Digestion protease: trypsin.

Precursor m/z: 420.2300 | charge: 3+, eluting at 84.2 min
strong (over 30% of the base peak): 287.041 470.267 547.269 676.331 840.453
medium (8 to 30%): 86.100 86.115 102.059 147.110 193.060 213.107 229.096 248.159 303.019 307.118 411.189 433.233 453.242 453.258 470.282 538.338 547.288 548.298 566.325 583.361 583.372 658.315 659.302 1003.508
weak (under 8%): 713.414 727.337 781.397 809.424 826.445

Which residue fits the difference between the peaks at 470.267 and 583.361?
Spacing 113.094 -> leucine or isoleucine (L/I), residue mass 113.084.

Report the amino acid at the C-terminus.
The residue is lysine (K).

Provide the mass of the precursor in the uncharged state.
M = (m/z − 1.00728) × 3 = 1257.668 Da.

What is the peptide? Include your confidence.
KLNNLENNATK
Conf.: 0.99

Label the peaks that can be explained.
676.331,y6
470.267,b4
583.361,b5
659.302,y6-17
453.242,b4-17
547.288,y5
566.325,b5-17
658.315,y6-18
248.159,y2
433.233,y4
147.110,y1
809.424,b7-17
826.445,b7

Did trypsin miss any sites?
1 (after K1).

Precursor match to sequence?
The theoretical m/z is 420.2298, which gives an error of +0.4 ppm.